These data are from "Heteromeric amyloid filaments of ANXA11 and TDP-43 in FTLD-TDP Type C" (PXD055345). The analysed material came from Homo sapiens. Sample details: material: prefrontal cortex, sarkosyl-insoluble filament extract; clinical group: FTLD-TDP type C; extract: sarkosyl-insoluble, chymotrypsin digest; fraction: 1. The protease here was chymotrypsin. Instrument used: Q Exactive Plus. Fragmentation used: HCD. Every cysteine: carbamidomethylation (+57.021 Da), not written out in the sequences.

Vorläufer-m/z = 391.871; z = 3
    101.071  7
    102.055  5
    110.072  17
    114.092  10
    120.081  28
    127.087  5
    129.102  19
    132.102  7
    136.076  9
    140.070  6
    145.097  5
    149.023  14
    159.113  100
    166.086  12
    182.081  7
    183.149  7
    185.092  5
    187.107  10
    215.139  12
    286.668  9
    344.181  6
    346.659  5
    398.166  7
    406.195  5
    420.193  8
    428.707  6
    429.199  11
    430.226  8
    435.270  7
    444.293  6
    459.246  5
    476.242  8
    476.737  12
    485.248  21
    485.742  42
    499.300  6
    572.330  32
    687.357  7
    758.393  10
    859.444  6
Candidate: SVQTADHRFL, probability 0.99
PTMs: none; Formula: C51H80N16O16; Theoretical neutral mass: 1172.5938 Da; Matched intensity: 64%; Observed mass: 1172.591 Da; Order taken from the database: S1-V2, R8-F9
Fragment ions:
    101.071  7 imm Q
    102.055  5 ?
    110.072  17 imm H
    114.092  10 y1-H2O
    120.081  28 imm F
    127.087  5 ?
    129.102  19 ?
    132.102  7 y1
    136.076  9 ?
    140.070  6 ?
    145.097  5 ?
    149.023  14 ?
    159.113  100 a2
    166.086  12 ?
    182.081  7 ?
    183.149  7 ?
    185.092  5 ?
    187.107  10 b2
    215.139  12 ?
    286.668  9 y4(2+)
    344.181  6 y5(2+)
    346.659  5 ?
    398.166  7 ?
    406.195  5 ?
    420.193  8 ?
    428.707  6 ?
    429.199  11 ?
    430.226  8 y7(2+)
    435.270  7 y3
    444.293  6 ?
    459.246  5 ?
    476.242  8 ?
    476.737  12 ?
    485.248  21 y8-H2O(2+)
    485.742  42 y8-NH3(2+)
    499.300  6 ?
    572.330  32 y4
    687.357  7 y5
    758.393  10 y6
    859.444  6 y7